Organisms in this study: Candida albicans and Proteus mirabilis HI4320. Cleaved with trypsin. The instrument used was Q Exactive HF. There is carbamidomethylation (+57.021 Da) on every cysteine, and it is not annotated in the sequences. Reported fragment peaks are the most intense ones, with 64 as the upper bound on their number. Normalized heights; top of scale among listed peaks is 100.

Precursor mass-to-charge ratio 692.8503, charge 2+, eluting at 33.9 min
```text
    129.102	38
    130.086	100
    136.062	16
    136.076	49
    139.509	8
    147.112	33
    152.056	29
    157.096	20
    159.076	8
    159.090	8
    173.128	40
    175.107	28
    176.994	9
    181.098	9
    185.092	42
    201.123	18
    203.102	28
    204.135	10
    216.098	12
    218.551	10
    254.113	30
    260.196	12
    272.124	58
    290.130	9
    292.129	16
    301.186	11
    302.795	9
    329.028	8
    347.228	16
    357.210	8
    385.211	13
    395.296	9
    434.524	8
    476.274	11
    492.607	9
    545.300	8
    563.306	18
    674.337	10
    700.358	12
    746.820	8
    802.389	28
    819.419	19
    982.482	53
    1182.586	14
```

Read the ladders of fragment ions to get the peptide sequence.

For the precursor at m/z 692.8503 in charge state 2+, the neutral mass is 1383.686 Da.

Series: y; read from: C-terminus; start: water plus a proton (19.018):
y1 147.112: +128.094 = K
y2 260.196: +113.084 = L/I
y3 347.228: +87.032 = S
y4 476.274: +129.046 = E
y5 563.306: +87.032 = S
y7 819.419: +256.113 = a mass that would fit Q + Q
y8 982.482: +163.063 = Y
Mass difference, last y ion to MH+: 402.21 = unidentified residues

These steps get as far as (402.21 Da)Y(256.113 Da)SESLK, leaving the gaps open. Mass does not tell L from I, so L stands for either.

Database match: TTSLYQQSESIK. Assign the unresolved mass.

TTSL weighs 402.211, for the gap of 402.21.
QQ weighs 256.117, for the gap of 256.113.
The whole peptide comes to 1383.688 Da, against 1383.686 measured.

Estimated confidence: 99%
Labelled peaks: 129.102 = y1-H2O; 130.086 = y1-NH3; 136.076 = imm. Y; 147.112 = y1; 173.128 = internal SL-CO; 175.107 = a2; 185.092 = b2-H2O; 201.123 = internal SL; 203.102 = b2; 216.098 = internal QS; 260.196 = y2; 272.124 = b3-H2O; 292.129 = internal YQ; 347.228 = y3; 385.211 = b4-H2O; 476.274 = y4; 563.306 = y5; 674.337 = y6-NH3; 802.389 = y7-NH3; 819.419 = y7; 982.482 = y8